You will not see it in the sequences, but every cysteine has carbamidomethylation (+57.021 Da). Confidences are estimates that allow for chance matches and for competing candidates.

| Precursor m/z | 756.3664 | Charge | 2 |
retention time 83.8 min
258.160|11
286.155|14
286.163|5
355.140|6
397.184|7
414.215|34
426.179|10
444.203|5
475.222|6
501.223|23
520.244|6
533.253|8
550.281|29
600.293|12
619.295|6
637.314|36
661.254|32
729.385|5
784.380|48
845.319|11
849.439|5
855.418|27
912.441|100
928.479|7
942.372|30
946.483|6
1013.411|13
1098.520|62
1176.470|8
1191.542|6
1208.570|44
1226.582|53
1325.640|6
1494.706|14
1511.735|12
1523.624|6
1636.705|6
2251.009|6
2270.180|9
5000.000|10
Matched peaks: a2 = 258.16, b2 = 286.16, b3-NH3 = 397.18, b3 = 414.22, y4-NH3 = 533.25, y4 = 550.28, b4 = 600.29, y5 = 637.31, y6 = 784.38, y7 = 855.42, y8 = 912.44, y9 = 1098.52, y10-H2O = 1208.57, y10 = 1226.58, y11 = 1325.64, precursor = 1511.74
Best match: WVQWGAFSPMFR
Posterior probability: 99%
Chemical formula: C74H98N18O15S
Monoisotopic mass: 1510.7180 Da
Share of listed intensity explained: 67%
Bonds covered: 8 of 11
Observed mass: 1510.718 Da
Order not shown by the fragments: P9-R12

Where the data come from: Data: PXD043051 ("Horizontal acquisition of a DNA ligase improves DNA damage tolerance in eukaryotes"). Sample from Adineta vaga. Sample conditions: material: whole animal soluble protein extract. Digestion protease: trypsin. The peptides were measured on timsTOF Pro.